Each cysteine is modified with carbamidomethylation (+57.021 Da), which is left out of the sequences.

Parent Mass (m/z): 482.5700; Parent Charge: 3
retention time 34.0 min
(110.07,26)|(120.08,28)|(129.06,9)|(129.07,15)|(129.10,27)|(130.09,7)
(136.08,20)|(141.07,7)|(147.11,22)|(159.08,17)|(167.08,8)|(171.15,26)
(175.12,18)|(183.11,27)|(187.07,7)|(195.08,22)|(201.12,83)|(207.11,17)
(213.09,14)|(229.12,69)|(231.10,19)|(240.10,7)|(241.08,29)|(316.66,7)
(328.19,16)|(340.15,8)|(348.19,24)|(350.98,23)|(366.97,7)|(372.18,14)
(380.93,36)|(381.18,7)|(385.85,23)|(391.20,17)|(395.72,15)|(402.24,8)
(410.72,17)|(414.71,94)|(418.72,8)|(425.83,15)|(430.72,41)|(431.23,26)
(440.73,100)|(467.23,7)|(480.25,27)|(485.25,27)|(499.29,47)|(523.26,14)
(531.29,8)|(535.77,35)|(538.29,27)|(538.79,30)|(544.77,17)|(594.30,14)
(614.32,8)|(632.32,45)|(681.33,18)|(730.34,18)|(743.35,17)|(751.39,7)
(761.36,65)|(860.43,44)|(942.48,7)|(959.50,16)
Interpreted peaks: 761.36 [y(6)], 632.32 [y(5)], 860.43 [y(7)], 430.72 [y(7)^2], 535.77 [y(9)-H2O^2], 241.08 [b(2)-H2O], 120.08 [imm F], 129.10 [y(1)-H2O], 485.25 [y(4)], 480.25 [y(8)^2], 110.07 [imm H], 348.19 [y(3)], 147.11 [y(1)], 231.10 [a(2)], 743.35 [y(6)-H2O], 544.77 [y(9)^2], 328.19 [VEV internal], 959.50 [y(8)], 594.30 [y(10)^2], 372.18 [y(6)-H2O^2], 340.15 [b(3)-H2O], 614.32 [y(5)-H2O], 316.66 [y(5)^2], 381.18 [y(6)^2], 130.09 [y(1)-NH3], 467.23 [y(4)-H2O], 942.48 [y(8)-NH3]
Suggested sequence: EQ[+0.9840]VEVVEFHSNK
Estimated confidence: 0.98
Mass error: +3.3 ppm; Intensity explained: 40%; From protein: 40S small subunit processome assembly factor 1 (FSAF1, Q8NDD1); Location: 126-137; Organism: Homo sapiens; Order taken from the database: E1-Q2, S10-N11

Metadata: The origin of the sample is Homo sapiens. Peptides were produced with trypsin as the protease. Precursors were fragmented using HCD.